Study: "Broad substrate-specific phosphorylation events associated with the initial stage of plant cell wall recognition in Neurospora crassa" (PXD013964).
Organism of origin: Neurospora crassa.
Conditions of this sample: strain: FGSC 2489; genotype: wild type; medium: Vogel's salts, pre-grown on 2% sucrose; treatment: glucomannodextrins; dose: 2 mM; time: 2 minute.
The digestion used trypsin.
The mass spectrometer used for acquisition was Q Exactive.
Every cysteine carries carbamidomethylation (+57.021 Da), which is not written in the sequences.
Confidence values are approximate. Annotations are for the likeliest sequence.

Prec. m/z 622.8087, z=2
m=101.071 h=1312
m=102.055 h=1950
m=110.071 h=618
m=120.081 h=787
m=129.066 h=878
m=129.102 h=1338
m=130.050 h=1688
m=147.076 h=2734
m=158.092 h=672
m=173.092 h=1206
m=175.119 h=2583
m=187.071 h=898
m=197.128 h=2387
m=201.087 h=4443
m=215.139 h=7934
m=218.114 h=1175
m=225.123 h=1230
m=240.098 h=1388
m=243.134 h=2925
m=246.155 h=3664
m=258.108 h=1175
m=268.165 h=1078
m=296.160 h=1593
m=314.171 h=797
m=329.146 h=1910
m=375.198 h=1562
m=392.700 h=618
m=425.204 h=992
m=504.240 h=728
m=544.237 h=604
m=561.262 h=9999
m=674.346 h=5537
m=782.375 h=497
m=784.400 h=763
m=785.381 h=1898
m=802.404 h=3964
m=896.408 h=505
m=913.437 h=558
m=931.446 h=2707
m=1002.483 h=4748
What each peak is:
  101.07 imm. Q
  102.06 a1
  158.09 y1-17
  173.09 int AE-28
  175.12 y1
  187.07 int GE
  201.09 int AE
  215.14 a2
  225.12 b2-18
  240.10 int EQ-18
  243.13 b2
  246.16 y2
  258.11 int EQ
  296.16 b3-18
  314.17 b3
  329.15 int AEQ
  375.20 y3
  392.70 y7-18^2
  425.20 b4-18
  504.24 y4
  544.24 y5-17
  561.26 y5
  674.35 y6
  784.40 y7-18
  785.38 y7-17
  802.40 y7
  913.44 y8-18
  931.45 y8
  1002.48 y9
Peptide matches: {"ELAEQIGEEAR": "99%"}
Modifications: none | Mass error: -1.3 ppm | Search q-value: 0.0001 | Protein match: ATP-dependent RNA helicase cyt-19, mitochondrial (cyt-19, Q1K8F7) | Residues: 168-178 | Neutral mass: 1243.603 Da